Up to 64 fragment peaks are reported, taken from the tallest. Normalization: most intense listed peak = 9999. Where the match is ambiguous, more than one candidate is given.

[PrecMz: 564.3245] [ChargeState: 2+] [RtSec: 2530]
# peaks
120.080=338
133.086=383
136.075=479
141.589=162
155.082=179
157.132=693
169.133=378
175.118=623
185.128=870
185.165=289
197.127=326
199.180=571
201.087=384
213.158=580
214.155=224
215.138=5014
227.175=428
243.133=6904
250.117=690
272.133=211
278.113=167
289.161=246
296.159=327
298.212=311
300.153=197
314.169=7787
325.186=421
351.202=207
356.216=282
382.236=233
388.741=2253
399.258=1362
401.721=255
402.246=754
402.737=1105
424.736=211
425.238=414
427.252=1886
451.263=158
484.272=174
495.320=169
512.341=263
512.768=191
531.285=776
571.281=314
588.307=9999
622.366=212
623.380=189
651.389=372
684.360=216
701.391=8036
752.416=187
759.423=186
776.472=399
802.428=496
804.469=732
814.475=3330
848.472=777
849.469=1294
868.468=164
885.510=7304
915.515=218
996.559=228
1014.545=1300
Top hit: LEALIGELNR - 99%
Mods: none
Molecular formula: C49H86N14O16
Monoisotopic mass: 1126.6346 Da
Precursor mass error: -0.2 ppm
Share of listed intensity explained: 79%
Identified fragments:
m/z 588.307: y5
m/z 701.391: y6
m/z 314.169: b3
m/z 885.510: y8
m/z 243.133: b2
m/z 215.138: a2
m/z 814.475: y7
m/z 427.252: b4
m/z 399.258: a4
m/z 1014.545: y9
m/z 185.128: AL internal
m/z 531.285: y4
m/z 402.246: y3
m/z 157.132: AL-28 internal
m/z 175.118: y1
m/z 199.180: LI-28 internal
m/z 227.175: LI internal
m/z 201.087: EA internal
m/z 296.159: b3-18
m/z 571.281: y5-17
m/z 298.212: ALI internal
m/z 289.161: y2
m/z 684.360: y6-17
m/z 272.133: y2-17
m/z 351.202: y6^2+
m/z 300.153: IGE internal

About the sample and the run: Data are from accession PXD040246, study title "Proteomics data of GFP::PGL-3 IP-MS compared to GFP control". The sample was taken from Caenorhabditis elegans. The sample: material: embryos; treatment: heat stress (26 °C); extract: GFP-Trap immunoprecipitation. For digestion, trypsin was used. Instrument: Orbitrap Exploris 480 (fragmentation by HCD).